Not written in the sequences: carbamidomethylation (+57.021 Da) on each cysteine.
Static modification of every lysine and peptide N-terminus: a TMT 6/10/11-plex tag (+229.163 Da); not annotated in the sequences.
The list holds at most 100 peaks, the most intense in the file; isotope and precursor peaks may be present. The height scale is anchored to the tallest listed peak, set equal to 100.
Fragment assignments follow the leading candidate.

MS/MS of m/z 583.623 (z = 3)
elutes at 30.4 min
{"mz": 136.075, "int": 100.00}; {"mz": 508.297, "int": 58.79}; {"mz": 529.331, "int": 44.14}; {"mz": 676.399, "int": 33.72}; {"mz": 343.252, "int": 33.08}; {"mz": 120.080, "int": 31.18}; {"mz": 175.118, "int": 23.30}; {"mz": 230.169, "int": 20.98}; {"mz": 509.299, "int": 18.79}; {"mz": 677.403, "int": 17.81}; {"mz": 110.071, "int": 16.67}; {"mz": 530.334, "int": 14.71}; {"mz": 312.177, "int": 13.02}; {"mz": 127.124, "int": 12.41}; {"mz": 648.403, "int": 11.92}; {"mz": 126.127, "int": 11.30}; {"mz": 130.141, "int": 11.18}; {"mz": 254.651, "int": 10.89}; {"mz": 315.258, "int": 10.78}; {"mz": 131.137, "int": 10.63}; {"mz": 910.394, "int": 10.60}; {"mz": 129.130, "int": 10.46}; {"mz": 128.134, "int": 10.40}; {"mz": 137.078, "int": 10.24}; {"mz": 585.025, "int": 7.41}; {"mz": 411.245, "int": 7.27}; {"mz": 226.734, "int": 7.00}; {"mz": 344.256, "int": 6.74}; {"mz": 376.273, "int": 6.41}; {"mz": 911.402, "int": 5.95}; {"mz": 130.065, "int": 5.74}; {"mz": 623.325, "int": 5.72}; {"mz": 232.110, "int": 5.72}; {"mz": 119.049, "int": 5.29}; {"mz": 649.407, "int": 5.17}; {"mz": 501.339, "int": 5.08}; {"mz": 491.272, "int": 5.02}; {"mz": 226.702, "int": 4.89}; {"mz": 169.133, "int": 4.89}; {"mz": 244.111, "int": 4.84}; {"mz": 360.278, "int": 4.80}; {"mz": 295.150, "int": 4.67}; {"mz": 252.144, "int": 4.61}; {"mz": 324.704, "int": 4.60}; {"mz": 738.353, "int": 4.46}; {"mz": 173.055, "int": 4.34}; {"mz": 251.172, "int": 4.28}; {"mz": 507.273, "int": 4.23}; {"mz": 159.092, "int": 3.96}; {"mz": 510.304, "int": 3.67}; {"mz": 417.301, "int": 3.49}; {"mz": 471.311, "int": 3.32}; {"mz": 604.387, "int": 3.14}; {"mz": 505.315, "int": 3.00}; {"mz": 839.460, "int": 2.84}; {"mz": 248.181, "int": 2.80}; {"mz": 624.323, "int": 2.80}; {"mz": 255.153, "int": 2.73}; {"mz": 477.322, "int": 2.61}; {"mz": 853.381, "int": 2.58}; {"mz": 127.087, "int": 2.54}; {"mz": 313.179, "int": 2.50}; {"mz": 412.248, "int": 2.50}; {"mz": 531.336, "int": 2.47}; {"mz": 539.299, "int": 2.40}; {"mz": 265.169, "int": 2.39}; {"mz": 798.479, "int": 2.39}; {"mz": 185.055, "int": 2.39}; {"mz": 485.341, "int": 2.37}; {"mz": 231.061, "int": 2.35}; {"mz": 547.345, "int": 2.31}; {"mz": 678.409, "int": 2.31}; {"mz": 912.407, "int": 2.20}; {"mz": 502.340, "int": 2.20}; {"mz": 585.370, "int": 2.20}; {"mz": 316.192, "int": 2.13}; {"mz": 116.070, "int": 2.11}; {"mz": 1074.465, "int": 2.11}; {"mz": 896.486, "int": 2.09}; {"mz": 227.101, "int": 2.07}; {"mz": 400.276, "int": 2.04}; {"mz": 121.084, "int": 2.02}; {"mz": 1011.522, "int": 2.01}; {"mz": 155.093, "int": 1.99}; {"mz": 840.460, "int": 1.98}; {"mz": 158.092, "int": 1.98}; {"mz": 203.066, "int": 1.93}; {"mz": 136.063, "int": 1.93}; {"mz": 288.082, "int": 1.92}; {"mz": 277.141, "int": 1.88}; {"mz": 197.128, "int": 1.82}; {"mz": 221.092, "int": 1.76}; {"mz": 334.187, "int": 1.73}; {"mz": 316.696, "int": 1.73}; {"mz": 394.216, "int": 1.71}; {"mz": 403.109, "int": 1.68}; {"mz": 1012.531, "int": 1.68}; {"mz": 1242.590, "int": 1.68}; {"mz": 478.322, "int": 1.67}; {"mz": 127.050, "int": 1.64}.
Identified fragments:
ion	m/z
Imm-H	110.07
Imm-F	120.08
Imm-F isotope	121.08
reporter ion	126.13
reporter ion	127.12
reporter ion	128.13
reporter ion	129.13
reporter ion	130.14
reporter ion	131.14
Imm-Y	136.08
Imm-Y isotope	137.08
y1-NH3+	158.09
Imm-W	159.09
internal PV-CO	169.13
internal GD	173.06
y1+	175.12
internal PV	197.13
internal DD-CO	203.07
internal YG	221.09
whole tag	230.17
internal DD	231.06
y4++	254.65
y4++ isotope	255.15
internal GDD	288.08
y2-NH3+	295.15
y2+	312.18
y2+ isotope	313.18
a1+	315.26
internal PVH	334.19
b1+	343.25
b1+ isotope	344.26
y3-NH3+	394.22
internal GDDD	403.11
y3+	411.25
y3+ isotope	412.25
y4-NH3+	491.27
a2+	501.34
a2+ isotope	502.34
y4+	508.30
y4+ isotope	509.30
y4+ 2nd isotope	510.30
b2+	529.33
b2+ isotope	530.33
b2+ 2nd isotope	531.34
y5+	623.33
y5+ isotope	624.32
a3+	648.40
a3+ isotope	649.41
b3+	676.40
b3+ isotope	677.40
b3+ 2nd isotope	678.41
y6+	738.35
b4+	839.46
b4+ isotope	840.46
y7+	853.38
b5+	896.49
y8+	910.39
y8+ isotope	911.40
y8+ 2nd isotope	912.41
b6+	1011.52
b6+ isotope	1012.53
Candidate peptides: {"IWFYGDDDPVHR": "99%"}
Modifications: only the fixed ones
Chemical formula: C79[13C]4H114N19[15N]O22
Monoisotopic mass: 1747.8521 Da
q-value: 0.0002
Precursor neutral mass: 1747.847 Da
Order not shown by the fragments: none

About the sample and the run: The biological source of the sample is Arabidopsis thaliana. Conditions of this sample: material: whole seedlings. The proteins were cleaved with trypsin. Note that the data were acquired on Q Exactive with HCD fragmentation.